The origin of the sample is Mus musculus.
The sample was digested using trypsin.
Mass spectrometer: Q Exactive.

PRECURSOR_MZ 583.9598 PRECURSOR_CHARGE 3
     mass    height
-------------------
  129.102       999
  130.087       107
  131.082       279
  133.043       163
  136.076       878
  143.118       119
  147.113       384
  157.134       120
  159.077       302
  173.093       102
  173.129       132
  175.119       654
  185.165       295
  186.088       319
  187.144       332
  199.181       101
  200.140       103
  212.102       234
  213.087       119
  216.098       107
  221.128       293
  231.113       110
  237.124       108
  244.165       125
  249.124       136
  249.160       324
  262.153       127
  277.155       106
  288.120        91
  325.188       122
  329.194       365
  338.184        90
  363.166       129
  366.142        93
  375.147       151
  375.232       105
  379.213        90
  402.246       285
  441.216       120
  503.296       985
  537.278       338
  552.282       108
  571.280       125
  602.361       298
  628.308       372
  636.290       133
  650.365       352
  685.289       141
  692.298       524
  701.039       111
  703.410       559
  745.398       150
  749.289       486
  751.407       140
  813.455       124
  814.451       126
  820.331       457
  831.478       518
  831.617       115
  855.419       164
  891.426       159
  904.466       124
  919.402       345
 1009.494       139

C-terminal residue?
Arginine (R)

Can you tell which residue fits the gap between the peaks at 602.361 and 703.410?
For a gap of 101.049, the match is threonine (T), with residue mass 101.048.

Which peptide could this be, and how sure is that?
ERSGGM[Oxidation]DAVQTVTGGLR 0.99

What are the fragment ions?
503.296 y5, 175.119 y1, 703.410 y7, 831.478 y8, 749.289 b7, 820.331 b8, 919.402 b9, 602.361 y6, 402.246 y4, 375.147 b7²⁺, 685.289 b7-CH4SO, 814.451 y8-NH3, 813.455 y8-H2O, 216.098 internal-TGG, 366.142 b7-H2O²⁺